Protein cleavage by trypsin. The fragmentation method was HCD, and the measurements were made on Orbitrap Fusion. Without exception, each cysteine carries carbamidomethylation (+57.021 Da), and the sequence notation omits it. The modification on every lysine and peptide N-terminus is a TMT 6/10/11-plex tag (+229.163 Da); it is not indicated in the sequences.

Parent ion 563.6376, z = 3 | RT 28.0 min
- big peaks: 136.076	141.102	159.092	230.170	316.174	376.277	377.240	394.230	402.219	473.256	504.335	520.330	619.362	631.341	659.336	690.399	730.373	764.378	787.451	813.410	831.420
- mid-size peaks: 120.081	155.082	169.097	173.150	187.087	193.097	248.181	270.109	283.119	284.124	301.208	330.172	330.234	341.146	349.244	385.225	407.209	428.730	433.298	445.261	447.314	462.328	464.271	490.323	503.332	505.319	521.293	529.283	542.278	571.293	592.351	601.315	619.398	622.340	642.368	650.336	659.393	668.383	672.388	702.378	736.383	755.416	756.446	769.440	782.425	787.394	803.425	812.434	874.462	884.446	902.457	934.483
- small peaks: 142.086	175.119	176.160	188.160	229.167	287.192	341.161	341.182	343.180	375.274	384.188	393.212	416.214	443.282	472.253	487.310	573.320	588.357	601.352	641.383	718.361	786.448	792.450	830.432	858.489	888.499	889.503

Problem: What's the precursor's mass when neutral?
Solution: It comes to 1687.891 Da, via (m/z − 1.00728) × 3.

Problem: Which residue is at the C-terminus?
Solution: Lysine (K).

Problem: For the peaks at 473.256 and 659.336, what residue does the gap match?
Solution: The residue matching the gap of 186.080 is tryptophan (W), residue mass 186.079.

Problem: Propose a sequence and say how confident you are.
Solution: GDAWATAPADGAK, 99%

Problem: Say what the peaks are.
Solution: int. AP-CO (141.102); imm(W) (159.092); int. AP (169.097); cleaved tag (230.170); int. PAD (284.124); b1 (287.192); int. PADG (341.146); int. ATAP (341.182); y1 (376.277); y6-H2O^2 (385.225); y6^2 (394.230); b2 (402.219); a3 (445.261); y2 (447.314); b3 (473.256); y3-NH3 (487.310); y3 (504.335); y4-H2O (601.352); y4 (619.362); a4 (631.341); b4 (659.336); y5-H2O (672.388); y5 (690.399); a5 (702.378); b5 (730.373); y6-H2O (769.440); y6 (787.451); a6 (803.425); b6-H2O (813.410); b6 (831.420); y7 (858.489); a7 (874.462); b7-H2O (884.446); b7 (902.457)

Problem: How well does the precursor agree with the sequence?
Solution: The calculated m/z comes out at 563.6385, for an error of -1.5 ppm.

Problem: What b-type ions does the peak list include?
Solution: b1, b2, b3, b4, b5, b6 and b7.